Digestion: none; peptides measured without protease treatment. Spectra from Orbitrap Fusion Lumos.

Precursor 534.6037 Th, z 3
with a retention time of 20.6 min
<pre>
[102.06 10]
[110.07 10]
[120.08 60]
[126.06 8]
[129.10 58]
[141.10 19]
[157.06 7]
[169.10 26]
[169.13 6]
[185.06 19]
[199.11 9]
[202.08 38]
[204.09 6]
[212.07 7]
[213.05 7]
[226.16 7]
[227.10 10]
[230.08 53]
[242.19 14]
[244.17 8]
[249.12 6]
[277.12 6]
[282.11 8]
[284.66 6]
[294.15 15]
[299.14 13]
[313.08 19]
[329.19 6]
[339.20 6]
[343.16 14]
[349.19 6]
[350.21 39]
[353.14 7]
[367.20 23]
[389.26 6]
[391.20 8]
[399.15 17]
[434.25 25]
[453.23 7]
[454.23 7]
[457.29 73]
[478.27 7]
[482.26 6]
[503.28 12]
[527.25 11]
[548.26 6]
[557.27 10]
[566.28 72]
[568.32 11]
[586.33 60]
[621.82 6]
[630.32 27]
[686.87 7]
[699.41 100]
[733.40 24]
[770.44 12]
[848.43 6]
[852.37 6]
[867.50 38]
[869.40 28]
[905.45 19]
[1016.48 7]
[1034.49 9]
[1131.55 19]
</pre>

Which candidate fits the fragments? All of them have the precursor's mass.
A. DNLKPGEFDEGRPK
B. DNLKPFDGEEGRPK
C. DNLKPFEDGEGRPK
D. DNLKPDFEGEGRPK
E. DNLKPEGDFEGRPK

The answer is E, DNLKPEGDFEGRPK. b and y ions that find a matching peak: 12 for A, 11 for B, 11 for C, 11 for D and 17 for E.

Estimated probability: 99%
Interpreted peaks: [(457.29, "y4"), (566.28, "y10²⁺"), (586.33, "y5"), (120.08, "immonium F"), (129.10, "y1-H2O"), (230.08, "b2"), (202.08, "a2"), (869.40, "b8"), (630.32, "y11²⁺"), (733.40, "y6"), (367.20, "y6²⁺"), (1131.55, "y10"), (905.45, "y8"), (399.15, "int. PEGD"), (242.19, "int. LK"), (343.16, "b3"), (568.32, "y5-H2O"), (102.06, "immonium E"), (227.10, "int. PE"), (557.27, "y10-H2O²⁺"), (1034.49, "y9"), (199.11, "int. PE-CO"), (244.17, "y2"), (453.23, "y8²⁺"), (213.05, "b2-NH3"), (454.23, "b4-NH3"), (226.16, "y2-H2O"), (686.87, "y12²⁺"), (212.07, "b2-H2O"), (1016.48, "b9"), (249.12, "int. FE-CO"), (284.66, "y5-H2O²⁺"), (621.82, "y11-NH3²⁺"), (852.37, "b8-NH3"), (848.43, "y7"), (277.12, "int. FE")]